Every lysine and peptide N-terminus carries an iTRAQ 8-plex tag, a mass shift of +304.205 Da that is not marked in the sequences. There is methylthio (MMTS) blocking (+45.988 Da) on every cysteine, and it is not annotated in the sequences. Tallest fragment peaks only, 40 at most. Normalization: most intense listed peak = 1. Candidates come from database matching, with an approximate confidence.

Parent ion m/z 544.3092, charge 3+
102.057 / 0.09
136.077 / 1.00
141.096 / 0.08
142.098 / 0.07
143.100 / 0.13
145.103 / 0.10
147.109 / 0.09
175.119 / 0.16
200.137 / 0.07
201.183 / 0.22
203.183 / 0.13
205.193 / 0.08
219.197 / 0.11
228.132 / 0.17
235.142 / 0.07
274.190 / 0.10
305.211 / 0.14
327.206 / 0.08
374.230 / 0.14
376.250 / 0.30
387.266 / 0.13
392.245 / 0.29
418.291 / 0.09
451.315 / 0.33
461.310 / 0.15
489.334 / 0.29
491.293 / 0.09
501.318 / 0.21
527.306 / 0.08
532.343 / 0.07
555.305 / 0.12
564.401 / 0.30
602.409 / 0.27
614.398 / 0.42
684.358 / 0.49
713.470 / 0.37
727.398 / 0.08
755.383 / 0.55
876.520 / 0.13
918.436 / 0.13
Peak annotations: Imm-Y = 136.077 | b4 = 755.383 | b3 = 684.358 | y5 = 614.398 | y6 = 713.470 | b1 = 392.245 | y4 = 501.318 | int(LN) = 228.132 | y1 = 175.119 | intact tag = 305.211 | y7 = 876.520 | y3 = 387.266 | b5 = 918.436 | b2 = 555.305 | y2 = 274.190 | a2 = 527.306 | int(LN-28) = 200.137
Likeliest peptide: SYEAYVLNIVR
Confidence: almost certain
Molecular formula: C68[13C]7H119N18[15N]O21; Calculated mass: 1629.9033 Da; Error: +1.5 ppm; Intensity explained: 58%; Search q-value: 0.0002; Protein match: Sodium/potassium-transporting ATPase subunit beta-1 (ATP1B1, P05026); Position in protein: 97-107; Taxon: Homo sapiens; Residues the ladder does not order: none

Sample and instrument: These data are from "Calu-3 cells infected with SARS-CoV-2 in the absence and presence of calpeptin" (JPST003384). Source species: Homo sapiens. Sample conditions: strain: Calu-3; material: cells. Cleavage enzyme: trypsin. The measurements were made on TripleTOF 5600.